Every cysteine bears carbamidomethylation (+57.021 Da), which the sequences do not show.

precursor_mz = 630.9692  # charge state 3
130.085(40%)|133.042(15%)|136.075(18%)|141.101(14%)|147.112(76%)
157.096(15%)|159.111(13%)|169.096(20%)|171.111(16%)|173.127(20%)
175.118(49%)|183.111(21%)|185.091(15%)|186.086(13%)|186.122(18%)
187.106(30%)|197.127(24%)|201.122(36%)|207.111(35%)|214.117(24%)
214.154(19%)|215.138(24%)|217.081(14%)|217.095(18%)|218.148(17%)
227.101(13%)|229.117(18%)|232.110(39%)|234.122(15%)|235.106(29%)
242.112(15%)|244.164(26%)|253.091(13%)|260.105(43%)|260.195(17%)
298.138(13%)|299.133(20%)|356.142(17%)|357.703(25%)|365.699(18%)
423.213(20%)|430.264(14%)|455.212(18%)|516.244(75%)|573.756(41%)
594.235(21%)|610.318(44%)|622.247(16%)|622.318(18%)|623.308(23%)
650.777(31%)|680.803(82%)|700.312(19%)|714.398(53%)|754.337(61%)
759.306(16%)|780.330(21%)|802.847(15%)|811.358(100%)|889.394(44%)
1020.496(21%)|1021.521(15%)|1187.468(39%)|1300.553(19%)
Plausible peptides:
1. LGVNFVDDGEDRSSPAGR (prob. 99%)
PTMs: none
Molecular formula: C78H123N25O30
Calculated monoisotopic mass: 1889.8868 Da
Mass error: -0.5 ppm
Backbone bonds with an ion: 10 of 17
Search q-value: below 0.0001
Residues whose order the peaks leave open: V6-D7, G9-E10, R12-G17
Peak identities: 171.111 = b2; 175.118 = y1; 365.699 = y7^2+; 423.213 = y8^2+; 516.244 = y10^2+; 573.756 = y11^2+; 680.803 = y13^2+; 754.337 = y14^2+; 802.847 = y15-NH3^2+; 811.358 = y15^2+; 889.394 = y17^2+
Likely interfering peptide: FSVCVLGDQQHCDEAK, charge 3, m/z 631.61; its peaks: 147.112 = y1; 218.148 = y2; 235.106 = b2; 622.247 = y5; 759.306 = y6; 1187.468 = y10; 1300.553 = y11

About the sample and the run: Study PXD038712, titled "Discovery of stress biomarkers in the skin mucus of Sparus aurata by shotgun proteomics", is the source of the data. The sample derives from Sparus aurata. Digestion: trypsin. Data acquired on Q Exactive.